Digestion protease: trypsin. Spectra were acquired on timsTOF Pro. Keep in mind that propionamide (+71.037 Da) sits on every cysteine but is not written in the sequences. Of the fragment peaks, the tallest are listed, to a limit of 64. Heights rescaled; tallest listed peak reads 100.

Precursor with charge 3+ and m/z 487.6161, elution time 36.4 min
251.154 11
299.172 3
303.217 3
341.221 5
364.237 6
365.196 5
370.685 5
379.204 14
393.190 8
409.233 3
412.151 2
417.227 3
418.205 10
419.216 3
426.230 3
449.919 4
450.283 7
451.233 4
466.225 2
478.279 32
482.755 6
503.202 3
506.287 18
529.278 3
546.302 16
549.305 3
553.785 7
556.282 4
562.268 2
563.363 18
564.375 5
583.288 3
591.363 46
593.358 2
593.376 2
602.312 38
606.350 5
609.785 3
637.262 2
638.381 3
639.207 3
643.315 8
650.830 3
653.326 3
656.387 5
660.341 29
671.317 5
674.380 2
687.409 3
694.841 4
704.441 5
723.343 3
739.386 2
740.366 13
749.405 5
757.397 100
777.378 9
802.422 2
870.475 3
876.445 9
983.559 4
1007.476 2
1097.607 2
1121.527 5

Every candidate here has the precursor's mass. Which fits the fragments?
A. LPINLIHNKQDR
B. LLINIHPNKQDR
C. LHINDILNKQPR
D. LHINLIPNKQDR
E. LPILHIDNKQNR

Answer: D, LHINLIPNKQDR. The b and y ions that match come to 4 for A, 7 for B, 7 for C, 15 for D and 2 for E.

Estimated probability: 99%
Ions assigned: y3+ +QDR (418.205), y4+ +K (546.302), y5+ +N (660.341), y6+ +P (757.397), y6++ (379.204), y7+ +I (870.475), y8+ +L (983.559), y9+ +N (1097.607), y9++ (549.305), y11++ +HI (674.380), y11+++ (449.919), b2+ +LH (251.154), b3+ +I (364.237), b4+ +N (478.279), b5+ +L (591.363), b6+ +I (704.441), y4-NH3+ (529.278), y5-NH3+ (643.315), y6-H2O+ (739.386), y6-NH3+ (740.366), y6-NH3++ (370.685), b6-NH3+ (687.409), a4+ (450.283), a5+ (563.363), internal-INL (341.221), internal-HIN (365.196), internal-PNKQD (583.288)